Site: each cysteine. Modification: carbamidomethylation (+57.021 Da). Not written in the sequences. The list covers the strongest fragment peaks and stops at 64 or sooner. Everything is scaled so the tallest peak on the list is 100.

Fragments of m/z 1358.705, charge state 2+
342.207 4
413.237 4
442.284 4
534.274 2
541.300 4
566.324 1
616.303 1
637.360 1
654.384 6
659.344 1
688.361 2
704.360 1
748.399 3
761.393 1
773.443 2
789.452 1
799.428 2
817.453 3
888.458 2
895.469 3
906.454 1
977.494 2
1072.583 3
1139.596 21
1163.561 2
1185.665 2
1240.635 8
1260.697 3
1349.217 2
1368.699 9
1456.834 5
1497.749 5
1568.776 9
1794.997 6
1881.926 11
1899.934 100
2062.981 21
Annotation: 534.274 = y4 | 748.399 = y6 +TL | 895.469 = y7 +F | 1139.596 = y9 +PF | 1240.635 = y10 +T | 1368.699 = y12 +GA | 1497.749 = y13 +E | 1568.776 = y14 +A | 1899.934 = y17 +PSF | 2062.981 = y18 +Y | 342.207 = b3 +DLL | 413.237 = b4 +A | 541.300 = b5 +Q | 654.384 = b6 +L | 817.453 = b7 +Y | 1881.926 = y17-18 | 637.360 = b6-17 | 799.428 = b7-18 | 789.452 = a7
Proposed peptide: DLLAQLYPSFAEGATPFFTLNWSK, 0.90
Elemental formula: C130H186N28O36
Calculated mass: 2715.3585 Da
Backbone bonds with an ion: 13 of 23
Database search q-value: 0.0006
Residues whose order the peaks leave open: D1-L3, P8-F10, G13-A14, P16-F17, T19-L20, N21-K24

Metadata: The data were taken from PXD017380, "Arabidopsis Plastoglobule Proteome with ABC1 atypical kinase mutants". The sample was sourced from Arabidopsis thaliana. Sample details: strain: Col-0; time: 2.5 weeks growth; medium: soil, 16 hour photoperiod. Peptides were produced with trypsin as the protease. Measured on Q Exactive.